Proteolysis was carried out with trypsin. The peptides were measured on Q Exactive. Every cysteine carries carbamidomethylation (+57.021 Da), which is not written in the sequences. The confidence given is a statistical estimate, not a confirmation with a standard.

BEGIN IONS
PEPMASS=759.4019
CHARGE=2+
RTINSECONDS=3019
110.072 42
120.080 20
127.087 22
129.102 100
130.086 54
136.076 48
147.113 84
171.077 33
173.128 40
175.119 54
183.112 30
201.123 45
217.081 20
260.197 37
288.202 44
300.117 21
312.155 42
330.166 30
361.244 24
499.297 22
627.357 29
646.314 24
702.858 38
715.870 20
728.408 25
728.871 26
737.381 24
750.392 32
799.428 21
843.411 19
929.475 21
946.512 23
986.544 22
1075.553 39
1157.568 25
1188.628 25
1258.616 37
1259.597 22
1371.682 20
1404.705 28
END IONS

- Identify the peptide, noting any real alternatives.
  ISELEDRWQTLK
Match probability: 99%

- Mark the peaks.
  {"y1+": 147.11, "y2+": 260.20, "y3+": 361.24, "y7+": 946.51, "y8+": 1075.55, "y9+": 1188.63, "y11+": 1404.71, "y11++": 702.86, "b2+": 201.12, "b3+": 330.17, "b7+": 843.41, "b9+": 1157.57, "b10+": 1258.62, "b11+": 1371.68, "y1-H2O+": 129.10, "y1-NH3+": 130.09, "y7-NH3+": 929.48, "b2-H2O+": 183.11, "b3-H2O+": 312.16, "a2+": 173.13, "precursor-H2O++": 750.39, "int SE": 217.08}

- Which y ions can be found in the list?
  y1, y2, y3, y7, y8, y9 and y11.

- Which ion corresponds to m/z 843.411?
  That peak, m/z 843.411, is b7+: the first 7 residues (ISELEDR), charge 1+.

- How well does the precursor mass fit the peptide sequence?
  Compared with the calculated m/z (759.4016), the error amounts to +0.5 ppm.

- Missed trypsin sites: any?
  1 found, after R7.